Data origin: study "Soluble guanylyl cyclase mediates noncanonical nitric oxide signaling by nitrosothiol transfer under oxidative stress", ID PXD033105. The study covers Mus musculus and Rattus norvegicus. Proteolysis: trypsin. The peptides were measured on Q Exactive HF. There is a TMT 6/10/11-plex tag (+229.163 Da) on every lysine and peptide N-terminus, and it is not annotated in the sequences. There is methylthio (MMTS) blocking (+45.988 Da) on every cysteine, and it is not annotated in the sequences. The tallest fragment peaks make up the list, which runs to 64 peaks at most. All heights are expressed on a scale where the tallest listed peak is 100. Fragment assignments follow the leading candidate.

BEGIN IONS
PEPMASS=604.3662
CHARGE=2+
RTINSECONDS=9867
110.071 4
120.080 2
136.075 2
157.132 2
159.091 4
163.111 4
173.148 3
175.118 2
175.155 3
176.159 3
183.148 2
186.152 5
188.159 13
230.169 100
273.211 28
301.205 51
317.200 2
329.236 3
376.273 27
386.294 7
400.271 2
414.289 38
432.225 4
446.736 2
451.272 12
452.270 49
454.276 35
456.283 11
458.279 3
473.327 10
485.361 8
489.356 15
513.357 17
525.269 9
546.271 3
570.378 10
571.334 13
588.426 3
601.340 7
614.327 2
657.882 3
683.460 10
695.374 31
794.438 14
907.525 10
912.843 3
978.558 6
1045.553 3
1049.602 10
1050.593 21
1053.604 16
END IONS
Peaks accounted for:
y1 +K	376.273
y2 +C	525.269
y4 +GL	695.374
y5 +V	794.438
y6 +L	907.525
b1 +A	301.205
b2 +L	414.289
b3 +V	513.357
b4 +G	570.378
b5 +L	683.460
a1	273.211
a2	386.294
a3	485.361
intact tag	230.169
Sequence: ALVGLCK (prob. 99%)
Modifications: only the fixed ones | Formula: C48[13C]8H100N10[15N]2O12S2 | Precursor mass error: -4.6 ppm | Share of listed intensity explained: 56% | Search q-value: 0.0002 | Observed mass: 1206.718 Da | Residues whose order the peaks leave open: none